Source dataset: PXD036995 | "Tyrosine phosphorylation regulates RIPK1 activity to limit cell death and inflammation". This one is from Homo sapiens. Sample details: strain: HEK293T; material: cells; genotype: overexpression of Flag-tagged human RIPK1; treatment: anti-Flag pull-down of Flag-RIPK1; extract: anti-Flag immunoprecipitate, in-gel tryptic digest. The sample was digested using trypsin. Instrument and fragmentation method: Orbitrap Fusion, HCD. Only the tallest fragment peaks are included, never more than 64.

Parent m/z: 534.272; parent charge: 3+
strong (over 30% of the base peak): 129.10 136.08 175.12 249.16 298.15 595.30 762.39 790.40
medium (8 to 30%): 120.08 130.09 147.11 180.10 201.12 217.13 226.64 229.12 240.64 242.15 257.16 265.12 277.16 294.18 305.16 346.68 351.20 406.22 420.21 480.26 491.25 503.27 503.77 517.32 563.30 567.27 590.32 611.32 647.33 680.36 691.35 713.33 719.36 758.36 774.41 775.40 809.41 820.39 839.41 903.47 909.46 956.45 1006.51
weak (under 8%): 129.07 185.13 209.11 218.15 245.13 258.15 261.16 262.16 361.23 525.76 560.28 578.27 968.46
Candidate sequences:
* RVSHDPFAQQRPY, 0.99
Modified residues: none
Theoretical neutral mass: 1599.7906 Da
Cleavages seen: 6 of 12
Residues the ladder does not order: R1-H4, Q10-Y13
Peak assignments: 120.08 = immonium F | 136.08 = immonium Y | 240.64 = b4^2+ | 298.15 = b5^2+ | 346.68 = b6^2+ | 420.21 = b7^2+ | 563.30 = y4 | 578.27 = b5-NH3 | 595.30 = b5 | 691.35 = y5 | 762.39 = y6 | 839.41 = b7 | 909.46 = y7 | 1006.51 = y8